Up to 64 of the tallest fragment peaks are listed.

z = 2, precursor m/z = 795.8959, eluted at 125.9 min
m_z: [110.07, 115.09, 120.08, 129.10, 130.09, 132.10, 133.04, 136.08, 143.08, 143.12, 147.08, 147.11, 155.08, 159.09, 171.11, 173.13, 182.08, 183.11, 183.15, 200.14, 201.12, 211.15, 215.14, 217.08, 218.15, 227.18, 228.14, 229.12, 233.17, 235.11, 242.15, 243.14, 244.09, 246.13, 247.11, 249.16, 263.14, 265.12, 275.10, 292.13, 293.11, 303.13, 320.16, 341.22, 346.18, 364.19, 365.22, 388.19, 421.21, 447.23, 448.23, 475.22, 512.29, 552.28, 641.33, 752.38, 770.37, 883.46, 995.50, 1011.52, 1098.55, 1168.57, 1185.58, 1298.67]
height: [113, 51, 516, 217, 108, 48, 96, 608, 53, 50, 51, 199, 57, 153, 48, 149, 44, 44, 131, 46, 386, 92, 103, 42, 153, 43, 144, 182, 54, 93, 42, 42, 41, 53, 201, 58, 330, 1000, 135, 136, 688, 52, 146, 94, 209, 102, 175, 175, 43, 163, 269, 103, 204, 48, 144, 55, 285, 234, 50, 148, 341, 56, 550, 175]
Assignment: EYLSSQLEEFFAK
Probability: 0.99
Theoretical neutral mass: 1589.7613 Da
Precursor error: +10.0 ppm
Bond coverage: 11 of 12
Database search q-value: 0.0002
Protein match: Nck-associated protein 1 homolog (napA, A7RU46)
Measured neutral mass: 1589.777 Da
Order not fixed by the main ion series: E1-Y2
Assigned peaks: imm(F) at 120.08, y1-H2O at 129.10, y1-NH3 at 130.09, imm(Y) at 136.08, y1 at 147.11, y2-H2O at 200.14, y2-NH3 at 201.12, internal-LE-CO at 215.14, y2 at 218.15, internal-QL at 242.15, internal-LE at 243.14, a2 at 265.12, b2-H2O at 275.10, b2 at 293.11, internal-SSQ at 303.13, internal-YLS-H2O at 346.18, internal-YLS at 364.19, y3 at 365.22, b3-H2O at 388.19, b4-H2O at 475.22, y4 at 512.29, y5 at 641.33, y6 at 770.37, y7 at 883.46, y8 at 1011.52, y9 at 1098.55, y10-NH3 at 1168.57, y10 at 1185.58, y11 at 1298.67

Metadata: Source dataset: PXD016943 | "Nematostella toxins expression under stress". The sample under study is from Nematostella vectensis. Sample conditions: material: whole polyps (3 females pooled); strain: North Carolina population; treatment: control (20 °C, normal conditions). Protein cleavage by trypsin. Acquisition: HCD on Q Exactive.